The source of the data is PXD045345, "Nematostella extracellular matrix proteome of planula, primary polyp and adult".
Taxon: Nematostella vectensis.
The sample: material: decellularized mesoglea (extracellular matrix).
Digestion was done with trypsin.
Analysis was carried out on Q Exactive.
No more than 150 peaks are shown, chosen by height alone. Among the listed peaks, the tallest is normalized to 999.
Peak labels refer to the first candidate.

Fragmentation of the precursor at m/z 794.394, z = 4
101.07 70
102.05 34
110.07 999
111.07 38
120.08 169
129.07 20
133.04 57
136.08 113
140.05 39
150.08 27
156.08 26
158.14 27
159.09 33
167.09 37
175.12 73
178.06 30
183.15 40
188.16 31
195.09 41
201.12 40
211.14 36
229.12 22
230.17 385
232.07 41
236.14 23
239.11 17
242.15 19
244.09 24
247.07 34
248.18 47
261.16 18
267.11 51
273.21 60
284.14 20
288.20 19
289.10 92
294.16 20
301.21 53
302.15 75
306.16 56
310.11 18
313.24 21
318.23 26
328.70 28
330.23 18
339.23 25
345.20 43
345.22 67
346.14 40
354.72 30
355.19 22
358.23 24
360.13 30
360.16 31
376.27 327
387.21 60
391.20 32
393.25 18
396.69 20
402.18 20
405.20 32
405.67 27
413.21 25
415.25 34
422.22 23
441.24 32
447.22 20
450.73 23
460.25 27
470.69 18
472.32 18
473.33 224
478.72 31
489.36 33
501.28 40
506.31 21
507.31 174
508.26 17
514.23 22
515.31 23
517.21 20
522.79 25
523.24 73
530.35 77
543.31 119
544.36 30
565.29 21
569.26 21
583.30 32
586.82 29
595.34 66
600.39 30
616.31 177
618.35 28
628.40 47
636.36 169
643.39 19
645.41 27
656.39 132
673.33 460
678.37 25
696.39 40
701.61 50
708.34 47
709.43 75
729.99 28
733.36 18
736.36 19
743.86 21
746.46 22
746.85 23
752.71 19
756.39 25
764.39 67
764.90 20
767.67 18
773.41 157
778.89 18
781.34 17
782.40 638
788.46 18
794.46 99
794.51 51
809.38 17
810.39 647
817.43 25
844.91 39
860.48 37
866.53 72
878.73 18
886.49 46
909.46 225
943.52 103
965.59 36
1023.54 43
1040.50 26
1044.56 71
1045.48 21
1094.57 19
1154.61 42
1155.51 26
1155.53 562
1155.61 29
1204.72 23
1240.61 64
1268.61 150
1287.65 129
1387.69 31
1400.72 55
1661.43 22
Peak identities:
mz,ion
376.27,y1
507.31,y2
636.36,y3
773.41,y4
387.21,y4++
886.49,y5
943.52,y6
1044.56,y7
522.79,y7++
586.82,y8++
1287.65,y9
1400.72,y10
764.90,y11++
844.91,y12++
301.21,b1
501.28,b3
616.31,b4
673.33,b5
810.39,b6
909.46,b7
1040.50,b8
1155.53,b9
1268.61,b10
708.34,b11++
743.86,b12++
618.35,y3-H2O
756.39,y4-NH3
1154.61,y8-H2O
396.69,b6-H2O++
569.26,b9-H2O++
273.21,a1
782.40,a6
1240.61,a10
167.09,GH-CO internal
195.09,GH internal
201.12,DI-CO internal
229.12,DI internal
232.07,AC[Carbamidomethyl] internal
239.11,HE-CO internal
242.15,QL internal
244.09,DQ internal
247.07,MD internal
261.16,IF internal
267.11,HE internal
289.10,C[Carbamidomethyl]Q internal
294.16,GHV internal
310.11,N[Deamidated]GH internal
346.14,VMD internal
360.13,AC[Carbamidomethyl]Q internal
360.16,MDI internal
402.18,C[Carbamidomethyl]QL internal
447.22,DIFA internal
517.21,C[Carbamidomethyl]QLD internal
101.07,immonium Q
102.05,immonium E
110.07,immonium H
120.08,immonium F
133.04,immonium C(cam)
230.17,whole tag
111.07,immonium H isotope
1155.61,y8-H2O isotope
Hits:
  [TMT6plex]-AAEN[Deamidated]GHVMDIFAC[Carbamidomethyl]QLDQTGLHEMK[TMT6plex] [0.99]
Mods: a TMT 6/10/11-plex tag on the N-terminus, deamidation on N4, carbamidomethylation on C13 and a TMT 6/10/11-plex tag on K24; Theoretical neutral mass: 3173.5350 Da; Intensity explained: 68%; Bonds covered: 22 of 23; Protein: Protein transport protein SEC23 (NEMVEDRAFT_v1g187740, A7SB00); Organism: Nematostella vectensis; Residues the ladder does not order: A2-E3